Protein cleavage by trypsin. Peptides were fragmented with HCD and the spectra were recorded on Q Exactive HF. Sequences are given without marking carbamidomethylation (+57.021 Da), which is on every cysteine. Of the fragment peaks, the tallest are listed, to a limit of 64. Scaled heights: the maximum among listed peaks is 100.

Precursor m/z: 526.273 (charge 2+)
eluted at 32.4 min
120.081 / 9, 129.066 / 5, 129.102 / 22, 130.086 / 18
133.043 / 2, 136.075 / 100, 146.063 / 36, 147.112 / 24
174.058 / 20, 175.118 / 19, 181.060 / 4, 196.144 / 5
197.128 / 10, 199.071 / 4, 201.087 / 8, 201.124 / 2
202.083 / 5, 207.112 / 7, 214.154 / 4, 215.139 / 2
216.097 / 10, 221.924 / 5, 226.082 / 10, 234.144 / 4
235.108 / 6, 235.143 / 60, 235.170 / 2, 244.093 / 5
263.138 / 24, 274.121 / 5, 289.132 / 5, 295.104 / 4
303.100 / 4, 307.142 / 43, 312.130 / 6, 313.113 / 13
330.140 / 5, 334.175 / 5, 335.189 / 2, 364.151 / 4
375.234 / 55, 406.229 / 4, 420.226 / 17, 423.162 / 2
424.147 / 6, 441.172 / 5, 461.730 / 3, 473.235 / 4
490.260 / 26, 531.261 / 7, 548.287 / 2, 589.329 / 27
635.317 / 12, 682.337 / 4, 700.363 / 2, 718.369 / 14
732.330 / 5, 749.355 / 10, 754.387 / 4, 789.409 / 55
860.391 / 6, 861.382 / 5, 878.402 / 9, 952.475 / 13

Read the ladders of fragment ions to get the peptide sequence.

Precursor neutral mass is 1050.531 Da (m/z 526.273, charge state 2+).

Here is the y series, read from the C-terminus and starting from water plus a proton (19.018):
y1 175.118: +156.100 = R
y3 375.234: +200.116 = maybe L/I + S, or T + V; order not shown
y4 490.260: +115.026 = a mass that would fit D
y5 589.329: +99.069 = V
y6 718.369: +129.040 = E
y7 789.409: +71.040 = A
y8 952.475: +163.066 = Y
The whole peptide (MH+) lies 99.06 above the last y ion, matching V

Stepping through the b ions from the N-terminus, beginning from a proton (1.007):
b2 263.138: +262.131 = maybe V + Y; order not shown
b3 334.175: +71.037 = A

From these steps alone: VYAEV<gap 115.026><gap 200.116>R.

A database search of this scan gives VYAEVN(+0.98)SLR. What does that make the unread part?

N(+0.98) weighs 115.027, for the gap of 115.026.
SL weighs 200.116, for the gap of 200.116.
The whole peptide comes to 1050.535 Da, against 1050.531 measured.

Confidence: 99%
Marked peaks: 136.075 is imm Y, 175.118 is y1, 201.087 is internal AE, 201.124 is internal SL, 207.112 is internal YA-CO, 235.108 is internal YA, 235.143 is a2, 263.138 is b2, 334.175 is b3, 364.151 is internal YAE, 375.234 is y3, 473.235 is y4-NH3, 490.260 is y4, 589.329 is y5, 700.363 is y6-H2O, 718.369 is y6, 789.409 is y7, 952.475 is y8